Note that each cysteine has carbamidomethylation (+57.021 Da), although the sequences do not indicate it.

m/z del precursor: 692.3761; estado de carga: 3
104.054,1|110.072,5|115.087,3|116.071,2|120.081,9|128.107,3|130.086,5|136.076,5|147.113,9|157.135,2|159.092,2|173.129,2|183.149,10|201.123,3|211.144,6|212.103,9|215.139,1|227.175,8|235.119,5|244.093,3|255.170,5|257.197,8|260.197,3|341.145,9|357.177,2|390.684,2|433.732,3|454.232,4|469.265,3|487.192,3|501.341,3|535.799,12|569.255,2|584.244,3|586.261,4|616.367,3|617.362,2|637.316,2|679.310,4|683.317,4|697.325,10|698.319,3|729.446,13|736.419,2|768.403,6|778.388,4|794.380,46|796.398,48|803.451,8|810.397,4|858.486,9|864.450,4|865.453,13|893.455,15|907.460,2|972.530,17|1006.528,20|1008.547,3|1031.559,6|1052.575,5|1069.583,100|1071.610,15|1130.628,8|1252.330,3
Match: LPHSFDVPLPNELDQLIK
Match probability: 0.99
Other possibilities: none close
Calculated monoisotopic mass: 2074.1099 Da
Precursor mass error: -1.6 ppm
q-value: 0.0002
Measured neutral mass: 2074.106 Da
Peak annotations: 110.07 (immonium H), 120.08 (immonium F), 130.09 (y1-NH3), 147.11 (y1), 183.15 (a2), 211.14 (b2), 212.10 (int PN), 227.18 (int LI), 235.12 (int PH), 244.09 (int NE), 260.20 (y2), 341.15 (int PNE), 357.18 (int NEL), 454.23 (int LPNE), 487.19 (int HSFD), 501.34 (y4), 569.26 (int PNELD), 584.24 (int PHSFD), 616.37 (y5), 679.31 (b6-H2O), 683.32 (int PHSFDV), 697.33 (b6), 729.45 (y6), 768.40 (a7), 778.39 (b7-H2O), 796.40 (b7), 858.49 (y7), 864.45 (y15^2), 865.45 (a8), 893.46 (b8), 972.53 (y8), 1006.53 (b9), 1052.58 (y9-NH3), 1069.58 (y9)

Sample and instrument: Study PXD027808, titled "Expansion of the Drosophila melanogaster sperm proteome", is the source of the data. Source organism: Drosophila melanogaster. Sperm in LDS buffer with reducing agent, 1D SDS-PAGE, in-gel trypsin digestion; nano C18 EASY-spray column, 120 min acetonitrile gradient; Q Exactive, data-dependent Top 20 MS/MS. Experimental condition: strain: w1118; material: sperm from seminal vesicles; time: 7 days old; medium: cornmeal medium. Digested with trypsin. Mass spectrometer used: Q Exactive.